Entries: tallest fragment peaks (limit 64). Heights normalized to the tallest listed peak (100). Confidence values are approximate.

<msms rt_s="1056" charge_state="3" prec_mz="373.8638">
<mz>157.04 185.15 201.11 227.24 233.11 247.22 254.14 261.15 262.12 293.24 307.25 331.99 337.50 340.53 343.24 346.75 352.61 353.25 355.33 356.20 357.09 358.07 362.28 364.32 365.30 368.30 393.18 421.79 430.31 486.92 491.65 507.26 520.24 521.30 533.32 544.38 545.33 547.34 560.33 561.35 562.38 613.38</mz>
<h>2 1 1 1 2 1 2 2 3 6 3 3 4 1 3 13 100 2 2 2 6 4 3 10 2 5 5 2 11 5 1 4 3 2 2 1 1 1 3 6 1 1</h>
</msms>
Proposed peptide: M(ox)LRPVNMSR
Est. probability: 0.99
Other possibilities: none
Modifications: oxidation on M1
Calculated monoisotopic mass: 1118.5689 Da
Error: +0.6 ppm
Matched intensity: 57%
Precursor neutral mass: 1118.570 Da
Residues the ladder does not order: P4-V5, S8-R9
Interpreted peaks: y(2) = 262.12, y(3) = 393.18, y(4) = 507.26, y(6)++ = 352.61, y(8)++ = 486.92, b(2) = 261.15, b(5)++ = 307.25, b(6)++ = 364.32, a(2) = 233.11

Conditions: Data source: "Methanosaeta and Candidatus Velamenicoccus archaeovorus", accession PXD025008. The sample: run type: fraction series; organism: Methanosaeta and Candidatus Velamenicoccus archaeovorus (enrichment culture); material: cells; medium: methanogenic medium with limonene as carbon source; fraction: gel slice 01. Cleaved with trypsin. Mass spectrometer LTQ Orbitrap Velos, fragmentation CID. Expect fragment mass errors of up to 0.5 m/z.